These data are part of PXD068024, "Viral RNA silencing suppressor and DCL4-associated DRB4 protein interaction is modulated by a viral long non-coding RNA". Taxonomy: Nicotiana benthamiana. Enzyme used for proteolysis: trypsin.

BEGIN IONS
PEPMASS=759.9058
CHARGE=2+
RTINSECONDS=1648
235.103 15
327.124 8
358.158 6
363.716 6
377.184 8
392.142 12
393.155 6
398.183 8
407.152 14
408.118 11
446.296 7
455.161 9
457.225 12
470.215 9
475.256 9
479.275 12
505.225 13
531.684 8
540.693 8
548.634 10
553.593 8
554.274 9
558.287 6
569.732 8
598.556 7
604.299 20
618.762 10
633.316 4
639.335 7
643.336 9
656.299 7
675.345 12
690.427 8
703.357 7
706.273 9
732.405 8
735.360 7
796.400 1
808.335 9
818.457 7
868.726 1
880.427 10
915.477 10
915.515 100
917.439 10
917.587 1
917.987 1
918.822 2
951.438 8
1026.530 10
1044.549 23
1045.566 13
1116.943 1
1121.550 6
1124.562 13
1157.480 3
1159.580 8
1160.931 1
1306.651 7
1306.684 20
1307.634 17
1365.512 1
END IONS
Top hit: IVFDEPESGVTVVK 99%
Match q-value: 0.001
From protein: Activator of 90 kDa heat shock protein ATPase homolog (LOC104221664, A0A1U7VXG2)
Order not shown by the fragments: E7-S8, G9-V10, T11-K14
Peak labels: 392.142 = int(FDE), 446.296 = y4, 475.256 = b4, 604.299 = b5, 703.357 = y13^2, 818.457 = y8, 915.515 = y9, 917.439 = b8, 1026.530 = y10-H2O, 1044.549 = y10, 1159.580 = y11, 1306.651 = y12